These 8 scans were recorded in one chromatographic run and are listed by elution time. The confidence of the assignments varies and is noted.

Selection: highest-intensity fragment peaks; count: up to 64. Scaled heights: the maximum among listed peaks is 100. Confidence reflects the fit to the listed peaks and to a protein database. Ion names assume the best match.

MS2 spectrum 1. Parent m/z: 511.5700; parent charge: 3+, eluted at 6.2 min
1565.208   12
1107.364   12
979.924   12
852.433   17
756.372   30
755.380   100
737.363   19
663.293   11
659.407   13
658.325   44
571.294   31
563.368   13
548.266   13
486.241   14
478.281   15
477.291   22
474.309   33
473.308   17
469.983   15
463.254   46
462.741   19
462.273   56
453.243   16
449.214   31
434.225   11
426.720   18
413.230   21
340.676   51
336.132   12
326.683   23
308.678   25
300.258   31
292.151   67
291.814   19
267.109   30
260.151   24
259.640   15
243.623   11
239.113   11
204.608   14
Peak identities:
| m/z | ion |
|---|---|
| 755.380 | y(7) |
| 292.151 | b(5)-H3PO4++ |
| 340.676 | b(6)-H3PO4++ |
| 658.325 | y(6) |
| 571.294 | y(5) |
| 737.363 | y(7)-H2O |
| 426.720 | y(8)++ |
| 852.433 | y(8) |
| 486.241 | b(4)-H3PO4 |
| 243.623 | b(4)-H3PO4++ |
Suggested sequence: HK[Label:2H(4)]M[Oxidation]S[Phospho]PPPSGFGER[Label:13C(6)]
Probability: 90%
Calculated monoisotopic mass: 1531.6888 Da
Precursor mass error: -0.4 ppm
From protein: Isoform 2 of Ribonucleoprotein PTB-binding 1 (RAVER1, Q8IY67-2)
Protein positions: 614-626

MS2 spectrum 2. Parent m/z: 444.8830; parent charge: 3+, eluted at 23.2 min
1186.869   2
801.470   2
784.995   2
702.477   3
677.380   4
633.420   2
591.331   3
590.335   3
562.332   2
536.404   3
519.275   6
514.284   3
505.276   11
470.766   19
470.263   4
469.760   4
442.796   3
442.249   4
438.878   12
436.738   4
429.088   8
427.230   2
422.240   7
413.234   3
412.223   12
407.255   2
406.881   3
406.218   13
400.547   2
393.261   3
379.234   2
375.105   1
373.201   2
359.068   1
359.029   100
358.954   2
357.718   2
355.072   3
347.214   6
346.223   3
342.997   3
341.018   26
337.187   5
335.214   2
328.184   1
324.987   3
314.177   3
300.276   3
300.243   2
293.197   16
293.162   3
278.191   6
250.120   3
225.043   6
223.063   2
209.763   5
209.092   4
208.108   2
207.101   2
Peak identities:
| m/z | ion |
|---|---|
| 470.766 | y(7)++ |
| 293.197 | y(4)++ |
| 438.878 | precursor-H2O+++ |
| 412.223 | precursor-H3PO4+++ |
| 505.276 | y(8)-H3PO4++ |
| 422.240 | y(6)++ |
| 209.092 | b(2)-NH3 |
| 314.177 | y(7)+++ |
| 413.234 | y(6)-H2O++ |
| 357.718 | y(5)++ |
| 208.108 | b(2)-H2O |
| 375.105 | b(3)-H2O |
Suggested sequence: QPS[Phospho]PEEIR[Label:13C(6)]ER[Label:13C(6)]
Probability: 99%
Calculated monoisotopic mass: 1331.6274 Da
Precursor mass error: -0.1 ppm
From protein: Protein PRRC2C (PRRC2C, Q9Y520)
Protein positions: 498-507

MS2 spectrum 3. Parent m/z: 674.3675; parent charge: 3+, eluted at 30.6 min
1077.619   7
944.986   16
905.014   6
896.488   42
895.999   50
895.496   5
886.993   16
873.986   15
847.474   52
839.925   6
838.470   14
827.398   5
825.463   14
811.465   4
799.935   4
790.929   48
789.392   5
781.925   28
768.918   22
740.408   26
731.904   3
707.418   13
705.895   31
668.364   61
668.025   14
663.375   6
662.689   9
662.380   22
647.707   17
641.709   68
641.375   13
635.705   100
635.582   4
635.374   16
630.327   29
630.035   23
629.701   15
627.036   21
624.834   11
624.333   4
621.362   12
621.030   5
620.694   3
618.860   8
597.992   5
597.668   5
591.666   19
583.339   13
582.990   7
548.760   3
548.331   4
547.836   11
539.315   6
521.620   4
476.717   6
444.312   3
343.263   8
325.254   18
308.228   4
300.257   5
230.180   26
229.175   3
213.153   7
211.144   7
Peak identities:
| m/z | ion |
|---|---|
| 641.709 | precursor-H3PO4+++ |
| 668.364 | precursor-H2O+++ |
| 847.474 | y(16)-H3PO4++ |
| 895.999 | y(17)-H3PO4++ |
| 790.929 | y(15)-H3PO4++ |
| 705.895 | y(13)++ |
| 630.327 | y(17)+++ |
| 740.408 | y(14)-H3PO4++ |
| 230.180 | b(2) |
| 662.380 | y(12)++ |
| 325.254 | b(3)-H2O |
| 944.986 | y(17)++ |
| 707.418 | y(6) |
| 583.339 | y(10)++ |
| 547.836 | y(9)++ |
| 618.860 | y(11)++ |
| 343.263 | b(3) |
| 213.153 | b(2)-NH3 |
| 211.144 | int PL |
| 1077.619 | y(9)-NH3 |
| 539.315 | y(9)-NH3++ |
| 839.925 | y(15)++ |
| 789.392 | y(14)++ |
| 444.312 | b(4) |
Suggested sequence: K[Label:2H(4)]PLTS[Phospho]SSAAPQR[Label:13C(6)]PISTQR[Label:13C(6)]
Probability: 95%
Calculated monoisotopic mass: 2020.0807 Da
Precursor mass error: -0.0 ppm
From protein: Microtubule-associated protein RP/EB family member 1 (MAPRE1, Q15691)
Protein positions: 151-168

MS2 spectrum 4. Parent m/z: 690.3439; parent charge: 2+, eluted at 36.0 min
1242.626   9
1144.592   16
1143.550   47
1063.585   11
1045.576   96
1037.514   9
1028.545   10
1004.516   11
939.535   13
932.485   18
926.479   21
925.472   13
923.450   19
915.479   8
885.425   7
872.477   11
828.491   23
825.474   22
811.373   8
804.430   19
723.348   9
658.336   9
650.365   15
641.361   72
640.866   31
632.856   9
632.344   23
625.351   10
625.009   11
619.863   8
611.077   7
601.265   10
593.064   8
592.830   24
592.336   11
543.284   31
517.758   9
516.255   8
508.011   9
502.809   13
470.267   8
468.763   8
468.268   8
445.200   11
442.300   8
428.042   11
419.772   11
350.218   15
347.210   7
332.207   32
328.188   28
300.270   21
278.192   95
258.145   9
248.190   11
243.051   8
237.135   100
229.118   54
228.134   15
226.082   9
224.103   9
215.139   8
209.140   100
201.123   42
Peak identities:
| m/z | ion |
|---|---|
| 237.135 | b(2) |
| 209.140 | a(2) |
| 1045.576 | y(10)-H3PO4 |
| 278.192 | y(2) |
| 641.361 | precursor-H3PO4++ |
| 1143.550 | y(10) |
| 332.207 | b(3)-H2O |
| 632.344 | b(6)-H2O |
| 804.430 | y(8)-H3PO4 |
| 932.485 | y(9)-H3PO4 |
| 650.365 | b(6) |
| 350.218 | b(3) |
| 1004.516 | b(10)-H3PO4 |
| 1242.626 | y(11) |
| 347.210 | y(3)-H3PO4 |
Suggested sequence: HVLQTAVADS[Phospho]PR[Label:13C(6)]
Probability: 99%
Calculated monoisotopic mass: 1378.6702 Da
Precursor mass error: +2.2 ppm
From protein: Treslin (TICRR, Q7Z2Z1)
Protein positions: 432-443

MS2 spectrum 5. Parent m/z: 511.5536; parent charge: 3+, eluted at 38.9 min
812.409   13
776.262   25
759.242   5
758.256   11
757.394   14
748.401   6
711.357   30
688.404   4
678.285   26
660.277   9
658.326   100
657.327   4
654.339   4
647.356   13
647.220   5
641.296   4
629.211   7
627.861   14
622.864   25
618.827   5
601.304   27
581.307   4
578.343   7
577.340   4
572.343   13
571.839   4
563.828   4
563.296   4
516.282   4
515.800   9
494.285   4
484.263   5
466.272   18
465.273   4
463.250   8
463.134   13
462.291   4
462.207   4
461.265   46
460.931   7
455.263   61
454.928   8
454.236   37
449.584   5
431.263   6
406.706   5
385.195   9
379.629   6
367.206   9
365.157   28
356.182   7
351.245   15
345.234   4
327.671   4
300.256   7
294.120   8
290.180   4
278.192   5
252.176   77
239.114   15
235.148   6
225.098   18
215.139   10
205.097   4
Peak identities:
| m/z | ion |
|---|---|
| 658.326 | y(6) |
| 252.176 | y(2) |
| 454.236 | y(4) |
| 365.157 | b(4)-H3PO4 |
| 601.304 | y(5) |
| 678.285 | b(7)-H3PO4 |
| 776.262 | b(7) |
| 225.098 | b(2) |
| 757.394 | y(7) |
| 463.134 | b(4) |
| 758.256 | b(7)-H2O |
| 367.206 | y(3) |
| 294.120 | b(3)-H3PO4 |
| 629.211 | b(6)-H2O |
| 235.148 | y(2)-NH3 |
| 379.629 | b(7)-H2O++ |
| 647.220 | b(6) |
| 205.097 | int GF |
| 462.207 | b(5)-H3PO4 |
| 641.296 | y(6)-NH3 |
Suggested sequence: SHS[Phospho]APSEVGFSDAR[Label:13C(6)]
Probability: 95%
Calculated monoisotopic mass: 1531.6400 Da
Precursor mass error: -0.7 ppm
From protein: Leucine zipper protein 1 (LUZP1, Q86V48)
Protein positions: 903-916

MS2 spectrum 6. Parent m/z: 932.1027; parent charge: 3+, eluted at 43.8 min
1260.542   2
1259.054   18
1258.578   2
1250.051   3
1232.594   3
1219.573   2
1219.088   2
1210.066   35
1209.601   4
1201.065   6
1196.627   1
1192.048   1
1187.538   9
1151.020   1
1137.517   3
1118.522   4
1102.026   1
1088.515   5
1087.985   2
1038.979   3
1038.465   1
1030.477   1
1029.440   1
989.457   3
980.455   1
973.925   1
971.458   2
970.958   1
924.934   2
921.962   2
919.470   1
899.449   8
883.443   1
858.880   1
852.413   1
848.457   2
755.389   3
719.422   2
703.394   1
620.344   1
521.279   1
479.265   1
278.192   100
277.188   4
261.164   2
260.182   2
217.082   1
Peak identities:
| m/z | ion |
|---|---|
| 278.192 | y(2) |
| 1210.066 | b(23)-H3PO4++ |
| 1259.054 | b(23)++ |
| 1187.538 | b(11)-H3PO4 |
| 899.449 | precursor-H3PO4+++ |
| 1088.515 | b(20)-H3PO4++ |
| 1118.522 | b(10) |
| 989.457 | b(18)-H3PO4++ |
| 755.389 | y(14)++ |
| 1038.979 | b(19)-H3PO4++ |
| 1137.517 | b(20)++ |
| 1250.051 | b(23)-H2O++ |
| 848.457 | y(8) |
| 924.934 | b(17)-H3PO4++ |
| 260.182 | y(2)-H2O |
| 261.164 | y(2)-NH3 |
| 1087.985 | b(19)++ |
| 719.422 | y(7) |
| 1258.578 | b(24)-H3PO4++ |
| 1029.440 | b(18)-H2O++ |
| 620.344 | y(6) |
| 858.880 | b(16)-H3PO4++ |
| 521.279 | y(5) |
| 973.925 | b(17)++ |
| 217.082 | b(2) |
| 852.413 | b(8) |
Suggested sequence: SESGTDLR[Label:13C(6)]EHS[Phospho]PSESEK[Label:2H(4)]EVVGADPR[Label:13C(6)]
Probability: 80%

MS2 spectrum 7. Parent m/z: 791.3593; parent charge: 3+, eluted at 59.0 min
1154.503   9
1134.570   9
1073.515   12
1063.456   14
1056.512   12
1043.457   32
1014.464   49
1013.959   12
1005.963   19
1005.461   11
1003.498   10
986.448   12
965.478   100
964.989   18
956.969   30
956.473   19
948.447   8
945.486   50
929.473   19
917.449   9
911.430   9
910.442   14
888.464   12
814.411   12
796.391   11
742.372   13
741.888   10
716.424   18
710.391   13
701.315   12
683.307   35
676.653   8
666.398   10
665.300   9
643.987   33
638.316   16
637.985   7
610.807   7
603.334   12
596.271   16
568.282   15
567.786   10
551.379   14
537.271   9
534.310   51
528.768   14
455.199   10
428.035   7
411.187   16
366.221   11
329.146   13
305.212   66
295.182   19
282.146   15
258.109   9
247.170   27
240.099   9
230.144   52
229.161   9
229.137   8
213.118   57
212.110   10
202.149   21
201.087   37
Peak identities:
| m/z | ion |
|---|---|
| 305.212 | y(3) |
| 230.144 | b(2)-NH3 |
| 1014.464 | y(18)-H3PO4++ |
| 683.307 | int PPMELD |
| 247.170 | b(2) |
| 929.473 | b(8) |
| 568.282 | int PPMEL |
| 551.379 | y(5) |
| 1063.456 | y(18)++ |
| 455.199 | int PPME |
| 666.398 | y(6) |
| 229.161 | b(2)-H2O |
Suggested sequence: NK[Label:2H(4)]PPMELDLNSS[Phospho]S[Phospho]EDNK[Label:2H(4)]PGK[Label:2H(4)]
Probability: 35%
Next best: NK[Label:2H(4)]PPMELDLNS[Phospho]S[Phospho]SEDNK[Label:2H(4)]PGK[Label:2H(4)] - 30%; NK[Label:2H(4)]PPMELDLNS[Phospho]SS[Phospho]EDNK[Label:2H(4)]PGK[Label:2H(4)] - 25%
The peaks do not settle the modification site.
From protein: Zinc finger protein 608 (ZNF608, Q9ULD9)
Protein positions: 502-521

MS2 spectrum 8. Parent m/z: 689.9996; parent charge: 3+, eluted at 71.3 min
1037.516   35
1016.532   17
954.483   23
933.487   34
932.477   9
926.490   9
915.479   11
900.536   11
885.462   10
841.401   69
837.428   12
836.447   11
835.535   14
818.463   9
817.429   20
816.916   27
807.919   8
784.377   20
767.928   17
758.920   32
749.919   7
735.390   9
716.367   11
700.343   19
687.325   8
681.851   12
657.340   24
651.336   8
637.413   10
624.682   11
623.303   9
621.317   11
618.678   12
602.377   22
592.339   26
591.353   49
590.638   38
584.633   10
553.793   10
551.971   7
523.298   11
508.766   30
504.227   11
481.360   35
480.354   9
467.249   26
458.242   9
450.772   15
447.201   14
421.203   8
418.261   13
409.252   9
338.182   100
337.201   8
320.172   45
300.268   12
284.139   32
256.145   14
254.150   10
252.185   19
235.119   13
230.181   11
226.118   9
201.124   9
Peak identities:
| m/z | ion |
|---|---|
| 338.182 | b(3) |
| 841.401 | b(7) |
| 320.172 | b(3)-H2O |
| 481.360 | y(4) |
| 1037.516 | b(9)-H3PO4 |
| 933.487 | y(8) |
| 284.139 | int PW |
| 508.766 | y(9)-H3PO4++ |
| 816.916 | y(14)-H3PO4++ |
| 467.249 | y(8)++ |
| 657.340 | precursor-H3PO4+++ |
| 954.483 | b(8) |
| 784.377 | b(6) |
| 252.185 | y(2) |
| 1016.532 | y(9)-H3PO4 |
| 447.201 | int PWY |
| 256.145 | int PW-CO |
| 418.261 | y(8)-H3PO4++ |
| 235.119 | int HP |
| 836.447 | y(7) |
| 230.181 | int PK[Label:2H(4)] |
| 621.317 | b(5) |
| 504.227 | int PWYG |
| 915.479 | y(8)-H2O |
| 637.413 | y(6)-H3PO4 |
| 735.390 | y(6) |
| 458.242 | y(8)-H2O++ |
| 201.124 | b(2) |
| 926.490 | a(8) |
| 421.203 | b(7)++ |
Suggested sequence: SLHPWYGIT[Phospho]PTSS[Phospho]PK[Label:2H(4)]TK[Label:2H(4)]
Probability: 85%
Next best: SLHPWYGIT[Phospho]PTS[Phospho]SPK[Label:2H(4)]TK[Label:2H(4)] - 15%
The peaks do not settle the modification site.
Calculated monoisotopic mass: 2066.9719 Da
Precursor mass error: +2.4 ppm
From protein: MICAL-like protein 1 (MICALL1, Q8N3F8)
Protein positions: 459-475

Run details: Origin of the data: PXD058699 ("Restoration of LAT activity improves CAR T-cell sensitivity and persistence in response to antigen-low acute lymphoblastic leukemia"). Taxonomy: Homo sapiens. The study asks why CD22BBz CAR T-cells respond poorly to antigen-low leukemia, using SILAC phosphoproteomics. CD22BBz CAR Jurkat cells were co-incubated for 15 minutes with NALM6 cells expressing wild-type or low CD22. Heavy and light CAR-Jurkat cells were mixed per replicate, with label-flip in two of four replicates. Conditions of this sample: strain: Jurkat (CD22BBz CAR clone) co-incubated with NALM6; material: cells; time: 15 min co-incubation; extract: phosphopeptides (TiO2 and Fe-NTA enrichment); fraction: high pH fraction 5. Cleavage enzyme: trypsin. Mass spectrometer Q Exactive HF-X, fragmentation HCD.